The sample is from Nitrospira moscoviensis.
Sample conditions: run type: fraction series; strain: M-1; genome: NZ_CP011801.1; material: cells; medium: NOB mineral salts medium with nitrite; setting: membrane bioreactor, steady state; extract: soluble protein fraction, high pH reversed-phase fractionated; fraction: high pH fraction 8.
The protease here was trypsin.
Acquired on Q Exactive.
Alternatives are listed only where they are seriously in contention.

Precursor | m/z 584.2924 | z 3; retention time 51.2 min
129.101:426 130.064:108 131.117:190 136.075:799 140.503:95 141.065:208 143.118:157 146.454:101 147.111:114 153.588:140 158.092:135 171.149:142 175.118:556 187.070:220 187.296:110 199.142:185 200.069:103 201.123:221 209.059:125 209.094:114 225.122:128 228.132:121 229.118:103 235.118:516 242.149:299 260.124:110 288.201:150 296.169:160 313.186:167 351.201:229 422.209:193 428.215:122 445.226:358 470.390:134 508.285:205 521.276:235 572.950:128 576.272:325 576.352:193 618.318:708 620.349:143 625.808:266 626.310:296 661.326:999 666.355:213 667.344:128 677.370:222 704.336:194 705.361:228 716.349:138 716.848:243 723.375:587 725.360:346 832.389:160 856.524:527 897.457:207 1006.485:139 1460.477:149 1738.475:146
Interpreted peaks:
mz,ion
136.075,immonium Y
158.092,y(1)-NH3+
175.118,y(1)+
228.132,b(2)+
296.169,y(5)-H2O++
313.186,int(GVVG)
422.209,b(4)+
508.285,y(4)+
521.276,b(5)+
620.349,b(6)+
666.355,y(6)+
677.370,b(7)+
705.361,y(7)-H2O+
723.375,y(7)+
897.457,b(9)+
Ranked matches: {"NIHGVVGYGMGGTYAVR": "99%"}
Mods: none
Mass error: -3.8 ppm
Intensity explained: 29%
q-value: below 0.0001
Protein: Putative Carboxymethylenebutenolidase (NITMOv2_2241, A0A0K2GDG4)
Observed mass: 1749.855 Da
Order not fixed by the main ion series: N1-I2, H3-G4, Y8-G9, G12-T13, Y14-V16